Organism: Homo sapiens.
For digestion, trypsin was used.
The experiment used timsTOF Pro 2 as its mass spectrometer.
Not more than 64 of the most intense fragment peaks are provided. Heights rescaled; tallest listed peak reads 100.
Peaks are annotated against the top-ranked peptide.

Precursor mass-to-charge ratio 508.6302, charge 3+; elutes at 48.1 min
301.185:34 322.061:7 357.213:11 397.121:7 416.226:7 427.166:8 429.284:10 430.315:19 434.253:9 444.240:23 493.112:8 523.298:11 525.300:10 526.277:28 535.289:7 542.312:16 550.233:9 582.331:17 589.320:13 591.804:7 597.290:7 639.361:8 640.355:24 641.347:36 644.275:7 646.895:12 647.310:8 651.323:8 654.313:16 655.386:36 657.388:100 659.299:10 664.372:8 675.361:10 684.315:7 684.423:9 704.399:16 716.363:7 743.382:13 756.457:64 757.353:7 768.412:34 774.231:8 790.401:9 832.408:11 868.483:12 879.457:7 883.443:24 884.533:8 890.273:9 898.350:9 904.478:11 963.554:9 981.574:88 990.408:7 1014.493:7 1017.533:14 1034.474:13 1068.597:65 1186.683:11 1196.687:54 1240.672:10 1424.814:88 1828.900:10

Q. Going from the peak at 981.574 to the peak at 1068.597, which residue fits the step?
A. The separation is 87.023, consistent with serine (S) at residue mass 87.032.

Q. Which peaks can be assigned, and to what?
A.
* 657.39 = y6
* 1424.81 = y13
* 981.57 = y9
* 1068.60 = y10
* 756.46 = y7
* 1196.69 = y11
* 655.39 = y12++
* 301.19 = y3
* 768.41 = b7
* 526.28 = b5-NH3
* 640.36 = b6
* 444.24 = internal DLKS
* 704.40 = y13-NH3++
* 646.90 = y12-NH3++
* 357.21 = internal DLK
* 429.28 = y4
* 525.30 = b5-H2O
* 963.55 = y9-H2O
* 434.25 = b8++
* 884.53 = y8

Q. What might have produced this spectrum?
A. VDLKSPQVDIKGPK (prob. 99%)

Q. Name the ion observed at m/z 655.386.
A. m/z 655.386 is labelled y12++, which refers to the last 12 residues (LKSPQVDIKGPK), charge 2+.

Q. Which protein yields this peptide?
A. Protein AHNAK2 (AHNAK2, Q8IVF2), residues 3404 to 3417.

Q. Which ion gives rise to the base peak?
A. m/z 657.388: y6, the last 6 residues (DIKGPK), charge 1+.